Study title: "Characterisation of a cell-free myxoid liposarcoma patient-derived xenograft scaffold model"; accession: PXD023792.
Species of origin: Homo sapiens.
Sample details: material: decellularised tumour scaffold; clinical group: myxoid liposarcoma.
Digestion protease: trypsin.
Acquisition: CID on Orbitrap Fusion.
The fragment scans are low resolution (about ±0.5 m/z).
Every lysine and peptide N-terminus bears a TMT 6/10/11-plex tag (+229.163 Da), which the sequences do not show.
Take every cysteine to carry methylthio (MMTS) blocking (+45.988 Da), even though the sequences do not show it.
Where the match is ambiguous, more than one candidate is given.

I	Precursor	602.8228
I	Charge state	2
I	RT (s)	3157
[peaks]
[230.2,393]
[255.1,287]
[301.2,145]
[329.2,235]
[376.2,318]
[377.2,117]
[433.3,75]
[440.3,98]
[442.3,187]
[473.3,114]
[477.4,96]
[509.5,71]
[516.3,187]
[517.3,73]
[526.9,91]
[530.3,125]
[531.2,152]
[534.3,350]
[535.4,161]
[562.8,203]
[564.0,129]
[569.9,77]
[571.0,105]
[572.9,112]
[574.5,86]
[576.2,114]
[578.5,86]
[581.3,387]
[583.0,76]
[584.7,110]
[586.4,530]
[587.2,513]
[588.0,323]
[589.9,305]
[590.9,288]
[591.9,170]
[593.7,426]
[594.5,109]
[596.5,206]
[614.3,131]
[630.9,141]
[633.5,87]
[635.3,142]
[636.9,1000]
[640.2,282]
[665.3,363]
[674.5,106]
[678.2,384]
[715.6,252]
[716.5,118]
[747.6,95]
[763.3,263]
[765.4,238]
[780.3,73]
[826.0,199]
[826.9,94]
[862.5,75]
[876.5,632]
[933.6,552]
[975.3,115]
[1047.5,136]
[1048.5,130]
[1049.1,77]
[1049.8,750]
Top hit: VLCSSPAPR
Confidence: confident, 99%
Mods: only the fixed ones | Calculated monoisotopic mass: 1203.6307 Da | Precursor mass error: +0.3 ppm | Intensity explained: 26% | Bond coverage: 7 of 8 | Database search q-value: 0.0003 | Protein: Palmitoyltransferase ZDHHC5 (ZDHHC5, Q9C0B5) | Location: 243-251 | Protein's organism: Homo sapiens
Ions assigned: [(255.1, "y2-NH3+ or y5-H2O++"), (301.2, "a1+"), (329.2, "b1+"), (440.3, "y4+"), (442.3, "b2+"), (509.5, "y5-H2O+"), (593.7, "p-H2O++"), (614.3, "y6+"), (678.2, "b4+"), (763.3, "y7+"), (765.4, "b5+"), (862.5, "b6+"), (876.5, "y8+"), (933.6, "b7+")]